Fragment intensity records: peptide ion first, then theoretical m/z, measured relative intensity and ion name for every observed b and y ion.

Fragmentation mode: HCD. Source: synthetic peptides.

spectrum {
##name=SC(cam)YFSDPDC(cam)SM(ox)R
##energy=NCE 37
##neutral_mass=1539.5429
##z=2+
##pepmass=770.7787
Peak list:
248.070:999 [b2]
781.297:493 [y6]
411.133:172 [b3]
569.217:126 [y4]
983.356:114 [y8]
175.119:110 [y1]
896.324:43 [y7]
1130.424:38 [y9]
391.152:37 [y6++]
684.244:32 [y5]
1293.487:29 [y10]
409.186:14 [y3]
}

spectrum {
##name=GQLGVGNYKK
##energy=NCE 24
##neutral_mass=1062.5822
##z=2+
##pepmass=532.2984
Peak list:
765.425:999 [y7]
186.087:872 [b2]
878.509:792 [y8]
439.758:401 [y8++]
609.336:396 [y5]
299.171:226 [b3]
708.404:127 [y6]
455.261:98 [b5]
147.113:85 [y1]
356.193:65 [b4]
503.788:61 [y9++]
275.208:49 [y2]
917.484:43 [b9]
789.389:32 [b8]
552.314:29 [y4]
383.216:18 [y7++]
512.283:15 [b6]
}

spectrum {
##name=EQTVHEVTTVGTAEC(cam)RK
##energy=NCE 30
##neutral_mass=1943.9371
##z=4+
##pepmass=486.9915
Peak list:
411.200:999 [y7++]
460.735:720 [y8++]
821.393:706 [y7]
561.782:646 [y10++]
496.581:632 [y13+++]
511.258:451 [y9++]
663.324:393 [y5]
592.287:351 [y4]
675.838:309 [y12++]
563.286:293 [y15+++]
744.367:288 [y13++]
611.316:198 [y11++]
463.245:183 [y3]
764.372:167 [y6]
382.690:166 [y6++]
332.166:98 [y5++]
147.113:93 [y1]
823.394:85 [b7]
412.201:57 [b7++]
}

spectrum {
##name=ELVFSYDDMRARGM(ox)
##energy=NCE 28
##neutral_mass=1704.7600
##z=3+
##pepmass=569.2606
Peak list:
682.790:999 [y11++]
609.255:694 [y10++]
732.324:452 [y12++]
565.740:156 [y9++]
243.134:142 [b2]
369.181:108 [y6++]
166.053:96 [y1]
426.694:38 [y7++]
342.202:32 [b3]
484.208:30 [y8++]
788.866:14 [y13++]
450.213:5 [y4]
}

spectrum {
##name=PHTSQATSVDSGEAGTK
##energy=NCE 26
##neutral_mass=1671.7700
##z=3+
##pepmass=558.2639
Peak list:
764.342:999 [y8]
649.315:345 [y7]
950.443:246 [y10]
562.283:244 [y6]
622.294:209 [b6]
810.374:188 [b8]
863.411:182 [y9]
512.738:136 [b10++]
362.175:124 [b7++]
723.342:119 [b7]
551.257:102 [b5]
311.651:79 [b6++]
405.691:73 [b8++]
432.209:72 [y9++]
376.219:60 [y4]
526.249:45 [y11++]
382.675:45 [y8++]
556.254:43 [b11++]
305.182:39 [y3]
505.262:37 [y5]
1051.490:37 [y11]
276.132:37 [b5++]
235.119:35 [b2]
325.161:31 [y7++]
475.725:29 [y10++]
909.442:28 [b9]
455.225:19 [b9++]
336.167:17 [b3]
147.113:15 [y1]
1024.469:13 [b10]
561.767:12 [y12++]
248.160:12 [y2]
}

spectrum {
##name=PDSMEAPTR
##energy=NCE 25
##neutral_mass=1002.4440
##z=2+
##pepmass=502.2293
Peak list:
791.372:999 [y7]
213.087:774 [b2]
906.399:677 [y8]
573.299:637 [y5]
444.257:521 [y4]
300.119:357 [b3]
373.219:343 [y3]
704.340:254 [y6]
560.202:188 [b5]
431.159:116 [b4]
175.119:87 [y1]
631.239:84 [b6]
396.189:36 [y7++]
276.167:17 [y2]
}

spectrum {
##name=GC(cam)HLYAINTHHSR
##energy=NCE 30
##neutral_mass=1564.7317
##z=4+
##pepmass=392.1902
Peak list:
399.210:999 [y3]
376.183:998 [y6++]
355.118:707 [b3]
751.359:650 [y6]
536.269:646 [y4]
432.725:541 [y7++]
268.638:458 [y4++]
262.151:434 [y2]
468.244:421 [y8++]
637.316:410 [y5]
702.303:322 [b6]
319.162:308 [y5++]
175.119:237 [y1]
631.266:204 [b5]
549.776:133 [y9++]
450.234:129 [y11+++]
200.109:100 [y3++]
864.443:60 [y7]
606.318:52 [y10++]
935.481:48 [y8]
503.577:27 [y12+++]
251.125:19 [y6+++]
218.059:17 [b2]
178.063:16 [b3++]
}

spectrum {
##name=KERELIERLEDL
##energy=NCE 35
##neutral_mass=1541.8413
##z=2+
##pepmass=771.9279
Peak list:
706.381:999 [b11++]
648.867:271 [b10++]
643.359:248 [y10++]
527.804:176 [b8++]
898.499:122 [b7]
645.357:109 [y5]
414.246:104 [b3]
1000.567:102 [y8]
1129.610:98 [y9]
769.457:88 [b6]
887.483:83 [y7]
774.399:72 [y6]
247.129:70 [y2]
543.289:54 [b4]
656.373:53 [b5]
707.880:50 [y11++]
132.102:43 [y1]
584.346:26 [b9++]
449.753:23 [b7++]
258.145:16 [b2]
385.232:12 [b6++]
376.171:10 [y3]
}

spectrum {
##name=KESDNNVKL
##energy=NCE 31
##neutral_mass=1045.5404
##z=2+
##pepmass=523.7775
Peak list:
787.358:999 [b7]
260.197:894 [y2]
789.410:667 [y7]
918.453:647 [y8]
688.290:612 [b6]
460.204:172 [b4]
574.247:166 [b5]
587.351:139 [y5]
258.145:101 [b2]
132.102:93 [y1]
344.648:87 [b6++]
359.265:83 [y3]
915.453:80 [b8]
702.378:57 [y6]
473.308:47 [y4]
458.230:38 [b8++]
345.177:33 [b3]
}

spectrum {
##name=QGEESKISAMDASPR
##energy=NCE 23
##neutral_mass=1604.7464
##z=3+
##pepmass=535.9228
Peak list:
545.268:999 [y5]
430.241:487 [y4]
676.308:397 [y6]
359.204:285 [y3]
739.351:258 [y14++]
581.798:239 [y11++]
338.658:233 [y6++]
834.377:222 [y8]
710.840:197 [y13++]
646.319:161 [y12++]
747.345:116 [y7]
272.172:61 [y2]
273.138:50 [y5++]
186.087:50 [b2]
531.250:42 [b10++]
417.692:37 [y8++]
}

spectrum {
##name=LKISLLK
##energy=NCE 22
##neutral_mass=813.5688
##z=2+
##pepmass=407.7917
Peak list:
573.397:999 [y5]
242.186:205 [b2]
351.250:203 [y6++]
701.492:177 [y6]
460.313:135 [y4]
147.113:82 [y1]
668.471:60 [b6]
555.386:55 [b5]
355.270:43 [b3]
260.197:34 [y2]
373.281:20 [y3]
442.302:10 [b4]
334.739:1 [b6++]
}

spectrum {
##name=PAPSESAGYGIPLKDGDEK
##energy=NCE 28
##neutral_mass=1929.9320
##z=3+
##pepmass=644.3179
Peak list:
881.928:999 [y17++]
901.463:520 [y8]
169.097:329 [b2]
451.235:312 [y8++]
276.155:195 [y2]
833.402:185 [y16++]
725.365:86 [y14++]
789.886:84 [y15++]
828.399:77 [b17++]
448.204:61 [y4]
1071.568:47 [y10]
563.231:45 [y5]
691.326:45 [y6]
697.315:43 [b8]
1030.484:39 [b11]
646.330:37 [y12++]
681.849:31 [y13++]
804.410:24 [y7]
482.225:22 [b5]
1291.653:21 [y12]
1014.547:16 [y9]
860.378:14 [b9]
536.288:13 [y10++]
617.819:11 [y11++]
640.294:10 [b7]
353.182:10 [b4]
1234.631:10 [y11]
1362.690:9 [y13]
507.777:8 [y9++]
742.375:6 [b15++]
1449.722:5 [y14]
266.150:4 [b3]
569.257:4 [b6]
}